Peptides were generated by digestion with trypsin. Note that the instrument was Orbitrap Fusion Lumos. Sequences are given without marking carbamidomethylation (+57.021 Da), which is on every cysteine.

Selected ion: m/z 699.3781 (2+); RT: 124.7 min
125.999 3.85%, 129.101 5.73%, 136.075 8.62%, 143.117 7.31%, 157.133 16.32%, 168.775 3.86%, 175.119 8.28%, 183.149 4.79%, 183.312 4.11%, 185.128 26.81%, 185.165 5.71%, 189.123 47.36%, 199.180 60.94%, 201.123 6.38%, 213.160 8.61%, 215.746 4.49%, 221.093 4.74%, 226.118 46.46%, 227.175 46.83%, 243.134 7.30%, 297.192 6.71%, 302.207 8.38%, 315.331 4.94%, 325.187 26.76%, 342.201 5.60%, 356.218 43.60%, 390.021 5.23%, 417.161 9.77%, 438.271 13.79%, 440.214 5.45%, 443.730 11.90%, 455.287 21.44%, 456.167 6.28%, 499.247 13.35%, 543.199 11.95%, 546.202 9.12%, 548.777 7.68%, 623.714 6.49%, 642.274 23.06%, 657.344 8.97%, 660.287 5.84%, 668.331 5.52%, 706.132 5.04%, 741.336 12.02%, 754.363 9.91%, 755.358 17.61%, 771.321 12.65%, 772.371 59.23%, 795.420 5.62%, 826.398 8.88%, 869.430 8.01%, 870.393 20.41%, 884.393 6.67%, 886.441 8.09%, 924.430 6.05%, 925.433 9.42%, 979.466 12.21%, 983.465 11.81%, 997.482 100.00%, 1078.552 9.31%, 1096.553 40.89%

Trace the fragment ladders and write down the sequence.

Precursor (2+) at m/z 699.3781: neutral mass 1396.742 Da.

b ions in order from the N-terminus, measured from a proton (1.007):
b2 227.175: +226.168 = perhaps L/I + L/I
b3 356.218: +129.043 = E
b4 455.287: +99.069 = V
b6 657.344: +202.057 = possibly D + S (order not shown)
b7 772.371: +115.027 = D
b8 869.430: +97.059 = P
b9 997.482: +128.052 = Q
b10 1096.553: +99.071 = V
(MH+ - H2O) less the final b ion: 283.19 = a gap of unknown composition

Putting the steps together: <gap 226.168>EV<gap 202.057>DPQV<gap 283.19>. This is not a full sequence.

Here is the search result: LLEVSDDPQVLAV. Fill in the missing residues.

226.168 Da is LL, whose residues add up to 226.168.
202.057 Da is SD, whose residues add up to 202.059.
283.19 Da is LAV, whose residues add up to 283.190.
Calculated mass 1396.745 Da; observed 1396.742 Da.

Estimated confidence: very high
Ions assigned: [(157.13, "int. LA-CO"), (185.13, "int. LA"), (185.17, "int. VL-CO"), (189.12, "y2"), (199.18, "a2"), (213.16, "int. VL"), (226.12, "int. PQ"), (227.18, "b2"), (243.13, "int. LE"), (302.21, "y3"), (325.19, "int. PQV"), (342.20, "int. LEV"), (356.22, "b3"), (417.16, "int. VSDD"), (438.27, "int. PQVL"), (440.21, "int. DPQV"), (455.29, "b4"), (657.34, "b6"), (754.36, "b7-H2O"), (772.37, "b7"), (869.43, "b8"), (979.47, "b9-H2O"), (997.48, "b9"), (1096.55, "b10")]